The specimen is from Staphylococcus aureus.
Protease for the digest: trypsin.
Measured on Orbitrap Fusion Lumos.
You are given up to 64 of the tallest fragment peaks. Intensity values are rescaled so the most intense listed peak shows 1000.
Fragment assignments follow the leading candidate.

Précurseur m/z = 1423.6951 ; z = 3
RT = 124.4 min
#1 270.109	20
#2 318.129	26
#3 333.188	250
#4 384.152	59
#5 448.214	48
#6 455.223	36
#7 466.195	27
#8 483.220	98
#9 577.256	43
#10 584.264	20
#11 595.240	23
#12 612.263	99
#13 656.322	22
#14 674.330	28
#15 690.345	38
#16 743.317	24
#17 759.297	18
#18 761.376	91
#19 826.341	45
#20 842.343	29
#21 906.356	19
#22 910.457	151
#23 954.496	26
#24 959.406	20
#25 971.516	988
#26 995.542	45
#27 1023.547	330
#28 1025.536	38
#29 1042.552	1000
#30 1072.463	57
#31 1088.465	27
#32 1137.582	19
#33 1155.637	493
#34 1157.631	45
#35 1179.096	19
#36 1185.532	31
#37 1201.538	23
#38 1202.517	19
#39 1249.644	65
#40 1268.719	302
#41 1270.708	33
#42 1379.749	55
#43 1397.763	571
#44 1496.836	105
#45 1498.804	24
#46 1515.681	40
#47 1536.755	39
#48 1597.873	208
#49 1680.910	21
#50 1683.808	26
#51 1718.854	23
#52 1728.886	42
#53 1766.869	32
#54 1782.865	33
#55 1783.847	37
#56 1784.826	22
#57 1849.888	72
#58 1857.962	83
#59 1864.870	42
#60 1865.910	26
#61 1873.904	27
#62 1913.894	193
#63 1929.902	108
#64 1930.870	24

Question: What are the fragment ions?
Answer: 333.19 -> y3 +GTR, 448.21 -> y4 +D, 577.26 -> y5 +E, 690.35 -> y6 +I, 761.38 -> y7 +A, 971.52 -> y9 +PI, 1042.55 -> y10 +A, 1155.64 -> y11 +I, 1268.72 -> y12 +L, 1397.76 -> y13 +E, 1496.84 -> y14 +V, 1597.87 -> y15 +T, 1857.96 -> y17 +EM, 318.13 -> b3 +TTD, 674.33 -> b7, 910.46 -> b9 +VH, 1023.55 -> b10 +L, 1249.64 -> b12 +PE, 1536.76 -> b15 +GTE, 1683.81 -> b16 +M[Oxidation], 1782.87 -> b17 +V, 1929.90 -> b18 +M[Oxidation], 954.50 -> y9-NH3, 1025.54 -> y10-NH3, 1379.75 -> y13-H2O, 656.32 -> b7-H2O, 1718.85 -> b17-CH4SO, 270.11 -> internal PGD, 384.15 -> internal PGDN, 483.22 -> internal PGDNV, 612.26 -> internal PGDNVE

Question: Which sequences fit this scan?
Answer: TTDVTGVVHLPEGTEM[Oxidation]VM[Oxidation]PGDNVEMTVELIAPIAIEDGTR - 85% / TTDVTGVVHLPEGTEM[Oxidation]VMPGDNVEM[Oxidation]TVELIAPIAIEDGTR - 5%
Positional isomers that this scan does not fully resolve.

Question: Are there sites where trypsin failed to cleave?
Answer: There are none.

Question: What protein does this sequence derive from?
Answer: Elongation factor Tu (tuf, P64028), residues 335 to 374.